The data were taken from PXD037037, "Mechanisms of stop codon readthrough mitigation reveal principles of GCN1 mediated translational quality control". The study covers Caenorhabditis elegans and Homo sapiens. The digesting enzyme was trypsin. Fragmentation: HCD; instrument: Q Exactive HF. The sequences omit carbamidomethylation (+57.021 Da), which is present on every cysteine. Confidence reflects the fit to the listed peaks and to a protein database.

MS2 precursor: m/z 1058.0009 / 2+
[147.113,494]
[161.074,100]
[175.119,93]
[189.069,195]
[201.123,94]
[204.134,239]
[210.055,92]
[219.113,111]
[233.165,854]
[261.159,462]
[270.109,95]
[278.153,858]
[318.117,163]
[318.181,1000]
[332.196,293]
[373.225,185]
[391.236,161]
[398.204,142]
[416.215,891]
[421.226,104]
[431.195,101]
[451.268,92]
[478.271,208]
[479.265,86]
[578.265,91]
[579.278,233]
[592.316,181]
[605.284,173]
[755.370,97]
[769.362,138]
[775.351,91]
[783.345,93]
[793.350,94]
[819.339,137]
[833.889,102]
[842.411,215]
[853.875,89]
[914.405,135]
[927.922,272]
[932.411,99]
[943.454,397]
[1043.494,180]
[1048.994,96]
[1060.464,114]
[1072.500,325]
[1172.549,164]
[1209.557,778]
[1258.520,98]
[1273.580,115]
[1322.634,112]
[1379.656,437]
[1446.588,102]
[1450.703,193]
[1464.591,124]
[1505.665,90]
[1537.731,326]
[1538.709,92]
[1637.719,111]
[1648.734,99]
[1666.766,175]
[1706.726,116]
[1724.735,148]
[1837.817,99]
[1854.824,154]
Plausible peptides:
* FLGMESAGIHETSYNSIMK | 99%
Modified residues: none
Chemical formula: C92H143N23O30S2
Mass error: +2.8 ppm
Matched intensity: 74%
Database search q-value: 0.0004
Order not fixed by the main ion series: F1-L2
Peak assignments: y1 (147.113) | y2 (278.153) | y3 (391.236) | y4 (478.271) | y5 (592.316) | y6 (755.370) | y7 (842.411) | y8 (943.454) | y9 (1072.500) | y10 (1209.557) | y10^2 (605.284) | y11 (1322.634) | y12 (1379.656) | y13 (1450.703) | y14 (1537.731) | y14^2 (769.362) | y15 (1666.766) | y15^2 (833.889) | y17 (1854.824) | y17^2 (927.922) | b2 (261.159) | b3 (318.181) | b5 (578.265) | b8 (793.350) | b10 (1043.494) | b11 (1172.549) | b12 (1273.580) | b15 (1637.719) | b16 (1724.735) | b17 (1837.817) | y3-H2O (373.225) | y15-H2O (1648.734) | b8-H2O (775.351) | b14-H2O (1505.665) | b16-H2O (1706.726) | b16-H2O^2 (853.875) | a2 (233.165) | precursor-H2O^2 (1048.994) | internal GM-CO (161.074) | internal GM (189.069) | internal SI (201.123) | internal LGME (431.195)